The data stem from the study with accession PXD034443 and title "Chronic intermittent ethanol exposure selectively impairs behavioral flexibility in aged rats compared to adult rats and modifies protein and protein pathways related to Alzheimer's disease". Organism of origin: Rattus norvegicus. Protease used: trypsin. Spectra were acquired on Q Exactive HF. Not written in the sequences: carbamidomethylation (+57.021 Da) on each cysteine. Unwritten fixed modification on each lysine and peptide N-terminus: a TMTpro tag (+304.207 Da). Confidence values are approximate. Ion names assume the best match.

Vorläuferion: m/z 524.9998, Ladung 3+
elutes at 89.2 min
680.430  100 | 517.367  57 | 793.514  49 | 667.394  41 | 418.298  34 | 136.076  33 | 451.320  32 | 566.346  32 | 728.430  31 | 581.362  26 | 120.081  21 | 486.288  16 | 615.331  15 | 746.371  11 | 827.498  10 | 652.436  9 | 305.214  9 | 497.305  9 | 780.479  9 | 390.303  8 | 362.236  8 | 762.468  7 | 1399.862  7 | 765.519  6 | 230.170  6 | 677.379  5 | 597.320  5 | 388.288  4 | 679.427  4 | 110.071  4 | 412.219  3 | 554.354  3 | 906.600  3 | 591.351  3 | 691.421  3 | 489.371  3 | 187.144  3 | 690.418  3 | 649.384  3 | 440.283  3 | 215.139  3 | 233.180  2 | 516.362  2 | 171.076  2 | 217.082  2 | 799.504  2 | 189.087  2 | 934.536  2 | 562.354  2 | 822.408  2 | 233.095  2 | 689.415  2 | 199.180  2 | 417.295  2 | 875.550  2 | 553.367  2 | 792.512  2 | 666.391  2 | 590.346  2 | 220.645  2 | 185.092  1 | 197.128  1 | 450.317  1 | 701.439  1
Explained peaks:
| m/z | ion |
|---|---|
| 136.076 | imm Y |
| 187.144 | int LT-CO |
| 189.087 | int TD-CO |
| 197.128 | int LT-H2O |
| 215.139 | int LT |
| 217.082 | int TD |
| 305.214 | tag ion |
| 390.303 | a1 |
| 418.298 | b1 |
| 451.320 | y1 |
| 489.371 | a2 |
| 517.367 | b2 |
| 566.346 | y2 |
| 649.384 | y3-H2O |
| 652.436 | a3 |
| 667.394 | y3 |
| 680.430 | b3 |
| 762.468 | y4-H2O |
| 765.519 | a4 |
| 780.479 | y4 |
| 793.514 | b4 |
| 875.550 | y5-H2O |
| 906.600 | b5 |
Top hit: LVYLLTDK, very high, 99%
PTMs: only the fixed ones; Molecular formula: C62[13C]14H127N11[15N]4O19; Precursor error: -0.5 ppm; Backbone bonds with an ion: 7 of 7